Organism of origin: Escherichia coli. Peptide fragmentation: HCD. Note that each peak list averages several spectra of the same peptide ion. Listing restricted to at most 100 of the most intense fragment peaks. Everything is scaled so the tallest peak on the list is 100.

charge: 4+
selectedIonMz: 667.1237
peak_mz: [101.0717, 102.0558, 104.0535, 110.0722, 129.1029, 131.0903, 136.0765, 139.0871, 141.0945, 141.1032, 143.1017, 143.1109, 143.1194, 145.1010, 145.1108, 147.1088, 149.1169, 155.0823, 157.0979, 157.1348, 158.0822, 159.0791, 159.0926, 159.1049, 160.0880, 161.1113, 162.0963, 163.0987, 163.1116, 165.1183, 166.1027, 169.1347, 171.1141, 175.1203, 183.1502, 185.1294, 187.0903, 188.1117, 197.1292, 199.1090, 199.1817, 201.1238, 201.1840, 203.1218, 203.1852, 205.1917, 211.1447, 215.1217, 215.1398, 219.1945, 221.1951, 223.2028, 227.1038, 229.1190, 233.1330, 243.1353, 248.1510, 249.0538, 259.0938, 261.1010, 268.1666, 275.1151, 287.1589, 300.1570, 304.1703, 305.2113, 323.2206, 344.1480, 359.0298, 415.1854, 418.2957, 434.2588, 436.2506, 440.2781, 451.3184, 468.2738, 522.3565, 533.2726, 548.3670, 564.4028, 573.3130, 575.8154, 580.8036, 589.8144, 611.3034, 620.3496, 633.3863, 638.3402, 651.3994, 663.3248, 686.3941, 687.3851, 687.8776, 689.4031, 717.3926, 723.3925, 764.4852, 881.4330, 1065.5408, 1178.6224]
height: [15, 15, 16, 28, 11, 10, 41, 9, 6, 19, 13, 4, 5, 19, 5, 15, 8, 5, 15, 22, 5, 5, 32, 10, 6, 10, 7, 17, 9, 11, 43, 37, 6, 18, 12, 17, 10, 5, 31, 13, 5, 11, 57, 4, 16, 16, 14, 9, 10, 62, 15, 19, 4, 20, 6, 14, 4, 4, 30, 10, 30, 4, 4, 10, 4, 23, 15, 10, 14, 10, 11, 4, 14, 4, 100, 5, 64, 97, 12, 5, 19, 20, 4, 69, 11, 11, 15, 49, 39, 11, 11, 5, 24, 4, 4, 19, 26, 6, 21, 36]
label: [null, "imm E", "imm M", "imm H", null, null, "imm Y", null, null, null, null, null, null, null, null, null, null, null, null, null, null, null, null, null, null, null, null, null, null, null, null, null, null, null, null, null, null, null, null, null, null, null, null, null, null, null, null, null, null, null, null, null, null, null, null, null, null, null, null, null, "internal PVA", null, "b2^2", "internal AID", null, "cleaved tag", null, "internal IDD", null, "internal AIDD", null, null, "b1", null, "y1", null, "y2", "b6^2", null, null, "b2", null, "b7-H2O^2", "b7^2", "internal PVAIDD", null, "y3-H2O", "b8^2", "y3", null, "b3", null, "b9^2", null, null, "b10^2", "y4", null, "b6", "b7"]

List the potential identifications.
(itraq8)-MHITYDLPVAIDDIIEAK(itraq8)
Match probability: 99%